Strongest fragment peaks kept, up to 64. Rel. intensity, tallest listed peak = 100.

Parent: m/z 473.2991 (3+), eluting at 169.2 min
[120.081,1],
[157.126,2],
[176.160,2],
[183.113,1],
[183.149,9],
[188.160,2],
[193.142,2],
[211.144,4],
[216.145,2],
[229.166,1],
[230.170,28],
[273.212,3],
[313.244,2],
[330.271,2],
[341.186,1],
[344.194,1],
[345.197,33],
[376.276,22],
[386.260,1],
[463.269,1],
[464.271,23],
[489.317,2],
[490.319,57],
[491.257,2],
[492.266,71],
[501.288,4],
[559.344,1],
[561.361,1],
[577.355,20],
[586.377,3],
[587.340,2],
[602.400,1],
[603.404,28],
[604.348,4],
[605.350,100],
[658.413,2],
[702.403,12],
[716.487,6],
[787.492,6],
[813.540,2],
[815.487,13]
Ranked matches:
#1 [TMT6plex]-DFLPLLNK[TMT6plex] | 99%
Modifications: a TMT 6/10/11-plex tag on the N-terminus and a TMT 6/10/11-plex tag on K8
Elemental formula: C62[13C]8H114N12[15N]2O16
Calculated mass: 1416.8746 Da
Precursor mass error: +0.6 ppm
Intensity explained: 92%
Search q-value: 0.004
Source protein: Protein XRP2 (RP2, O75695)
Termini: one end was not made by the enzyme
Order not fixed by the main ion series: none
Peaks accounted for: 120.081 immonium F; 183.149 internal-LP-CO; 211.144 internal-LP; 230.170 cleaved tag; 345.197 b1+; 376.276 y1+; 464.271 a2+; 490.319 y2+; 492.266 b2+; 577.355 a3+; 586.377 y3-NH3+; 587.340 b3-H2O+; 603.404 y3+; 605.350 b3+; 702.403 b4+; 716.487 y4+; 787.492 a5+; 813.540 y5+; 815.487 b5+

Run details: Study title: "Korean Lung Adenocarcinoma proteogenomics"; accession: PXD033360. Species sampled: Homo sapiens. Recorded for this sample: material: lung tissue; clinical group: never-smoker lung adenocarcinoma without EGFR or ALK alteration; extract: tryptic peptides, high-pH reversed-phase fraction, global proteome; fraction: 24. Digestion was done with trypsin. Fragmentation was carried out by HCD, with Q Exactive as the instrument.